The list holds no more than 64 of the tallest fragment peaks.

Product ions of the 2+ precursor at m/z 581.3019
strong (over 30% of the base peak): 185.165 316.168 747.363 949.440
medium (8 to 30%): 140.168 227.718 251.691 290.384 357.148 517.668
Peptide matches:
- VLCVSALGEDR | very likely, 90%
Mods: none | Elemental formula: C48H84N14O17S | Cleavages seen: 3 of 10 | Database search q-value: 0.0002 | From protein: Phosphoribosylamine--glycine ligase (purD, A0A4V1GLX6) | Location: 379-389 | Species: Eubacterium maltosivorans | Neutral mass: 1160.589 Da | Order not shown by the fragments: V1-L2, S5-R11
Fragment annotation: 747.363: y7+ | 949.440: y9+ | 316.168: b3+ | 185.165: a2+

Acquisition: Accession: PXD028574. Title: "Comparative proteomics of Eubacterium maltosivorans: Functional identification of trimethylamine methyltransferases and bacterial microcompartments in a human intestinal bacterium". Sample species: Eubacterium maltosivorans. Cleaved with trypsin. Spectra were acquired by HCD fragmentation; the instrument was Orbitrap Exploris 480.